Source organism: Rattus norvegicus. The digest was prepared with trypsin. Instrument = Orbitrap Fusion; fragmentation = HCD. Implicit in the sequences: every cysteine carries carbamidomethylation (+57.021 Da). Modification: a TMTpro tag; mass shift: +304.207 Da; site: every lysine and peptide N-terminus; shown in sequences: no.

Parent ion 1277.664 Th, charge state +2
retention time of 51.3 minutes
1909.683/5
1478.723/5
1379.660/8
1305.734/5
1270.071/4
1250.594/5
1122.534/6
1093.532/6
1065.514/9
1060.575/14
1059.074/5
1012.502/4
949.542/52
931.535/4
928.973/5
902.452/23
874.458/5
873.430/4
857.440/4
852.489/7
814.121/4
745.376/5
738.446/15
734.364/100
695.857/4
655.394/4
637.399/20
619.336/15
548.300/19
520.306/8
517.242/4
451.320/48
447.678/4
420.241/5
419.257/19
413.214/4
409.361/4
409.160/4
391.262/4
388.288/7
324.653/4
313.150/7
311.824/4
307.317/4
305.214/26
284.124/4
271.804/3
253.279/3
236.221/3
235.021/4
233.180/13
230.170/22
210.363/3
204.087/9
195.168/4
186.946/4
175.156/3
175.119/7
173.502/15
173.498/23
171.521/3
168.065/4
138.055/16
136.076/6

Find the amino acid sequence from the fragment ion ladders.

The 2+ precursor ion, m/z 1277.664, has neutral mass 2553.313 Da.

y series (read from the C-terminus; start 19.018, water plus a proton):
y1 451.320: +432.302 = K(+304.21)
y2 637.399: +186.079 = W
y3 738.446: +101.047 = T
y4 852.489: +114.043 = N
y5 949.542: +97.053 = P
Step from the final y ion to the whole peptide (MH+): 1604.78 = a gap that this step does not resolve

b series | from N-terminus | start H+ (1.007):
b1 419.257: +418.250 = N with the terminal +304.21
b2 548.300: +129.043 = E
b3 619.336: +71.036 = A
b4 734.364: +115.028 = D
b6 902.452: +168.088 = a gap consistent with A + P
b7 1065.514: +163.062 = Y
b8 1122.534: +57.020 = G
b9 1250.594: +128.060 = Q

Across the two ladders, b 1250.594 to the complement of y 949.542: 355.19 = a gap that this step does not resolve

Putting the steps together: NEAD[gap 168.088]YGQ[gap 355.19]PNTWK. This is not a full sequence.

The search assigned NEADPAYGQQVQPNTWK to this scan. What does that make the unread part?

The gap of 168.088 is PA, calculated 168.090.
The gap of 355.19 is QVQ, calculated 355.186.
Whole peptide: calculated 2553.311 Da, measured 2553.313.

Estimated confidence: secure, 99%
Peak identities: Y immonium at 136.076 | ADP internal at 284.124 | tag ion at 305.214 | PNT internal at 313.150 | a1 at 391.262 | GQQV internal at 413.214 | b1 at 419.257 | y1 at 451.320 | PAYGQ internal at 517.242 | a2 at 520.306 | b2 at 548.300 | b3 at 619.336 | y2 at 637.399 | b4 at 734.364 | y3 at 738.446 | y4 at 852.489 | a6 at 874.458 | b6 at 902.452 | y5-H2O at 931.535 | y5 at 949.542 | y6-NH3 at 1060.575 | b7 at 1065.514 | b8 at 1122.534 | b9 at 1250.594